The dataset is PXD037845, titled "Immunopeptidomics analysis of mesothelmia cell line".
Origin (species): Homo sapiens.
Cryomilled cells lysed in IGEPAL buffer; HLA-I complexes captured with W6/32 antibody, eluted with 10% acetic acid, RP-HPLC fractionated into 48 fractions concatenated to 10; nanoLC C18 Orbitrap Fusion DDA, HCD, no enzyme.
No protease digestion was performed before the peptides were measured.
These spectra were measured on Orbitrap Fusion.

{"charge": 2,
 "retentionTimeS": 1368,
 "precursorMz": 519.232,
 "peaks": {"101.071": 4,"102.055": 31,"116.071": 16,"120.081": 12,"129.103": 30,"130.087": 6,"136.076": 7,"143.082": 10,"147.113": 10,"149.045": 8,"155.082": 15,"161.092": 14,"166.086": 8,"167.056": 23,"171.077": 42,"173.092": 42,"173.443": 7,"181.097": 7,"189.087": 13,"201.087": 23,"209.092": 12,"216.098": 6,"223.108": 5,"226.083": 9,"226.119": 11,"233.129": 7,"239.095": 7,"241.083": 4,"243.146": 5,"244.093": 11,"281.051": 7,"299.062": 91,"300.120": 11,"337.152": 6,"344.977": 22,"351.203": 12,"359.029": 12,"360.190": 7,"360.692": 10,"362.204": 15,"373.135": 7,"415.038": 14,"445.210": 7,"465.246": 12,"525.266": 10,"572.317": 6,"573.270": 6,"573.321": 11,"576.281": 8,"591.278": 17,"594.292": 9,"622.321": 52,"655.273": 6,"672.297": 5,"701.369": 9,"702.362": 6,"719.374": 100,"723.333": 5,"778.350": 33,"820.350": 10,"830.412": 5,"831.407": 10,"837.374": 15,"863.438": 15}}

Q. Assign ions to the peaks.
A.
102.055  E immonium
120.081  F immonium
166.086  y1
173.092  a2
201.087  b2
223.108  y2
233.129  y4^2+
351.203  y3
465.246  y4
576.281  y5-H2O
594.292  y5
723.333  y6
820.350  y7-NH3
837.374  y7

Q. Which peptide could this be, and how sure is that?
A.
1. AENEENKGF (99%)
Likely interfering peptide: STEPPYSQK (2+), giving y1 147.113, b2 189.087, y3 362.204, y4 525.266, y5 622.321, y6 719.374